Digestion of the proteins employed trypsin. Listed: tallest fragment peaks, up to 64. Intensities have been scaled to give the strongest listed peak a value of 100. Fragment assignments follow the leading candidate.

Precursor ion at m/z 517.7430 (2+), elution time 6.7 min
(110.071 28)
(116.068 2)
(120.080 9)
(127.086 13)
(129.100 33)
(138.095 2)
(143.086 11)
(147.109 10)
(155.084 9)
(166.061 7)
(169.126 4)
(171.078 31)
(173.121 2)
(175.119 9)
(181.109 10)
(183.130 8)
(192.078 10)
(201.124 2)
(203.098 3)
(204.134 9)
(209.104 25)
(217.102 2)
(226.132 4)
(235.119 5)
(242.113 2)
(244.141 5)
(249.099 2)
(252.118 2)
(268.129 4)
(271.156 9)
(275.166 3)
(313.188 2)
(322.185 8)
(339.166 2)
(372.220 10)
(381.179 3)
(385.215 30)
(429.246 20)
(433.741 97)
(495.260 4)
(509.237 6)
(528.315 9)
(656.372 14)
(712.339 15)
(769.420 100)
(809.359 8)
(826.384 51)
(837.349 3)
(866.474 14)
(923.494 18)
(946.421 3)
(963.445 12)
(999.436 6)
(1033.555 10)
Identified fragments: 175.119 y1 +R; 322.185 y2 +F; 712.339 y5 +FNE; 826.384 y6 +N; 963.445 y7 +H; 209.104 b2 +AH; 809.359 y6-NH3; 946.421 y7-NH3; 181.109 a2; 509.237 precursor-NH3(2+); 110.071 immonium H; 120.080 immonium F
Potential peptides:
1. AHNFNEFR (0.99)
Modified residues: none; Elemental formula: C46H63N15O13; Theoretical neutral mass: 1033.4730 Da; Intensity explained: 26%; Bonds covered: 5 of 7; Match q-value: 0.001; Neutral mass: 1033.471 Da; Order not fixed by the main ion series: F4-E6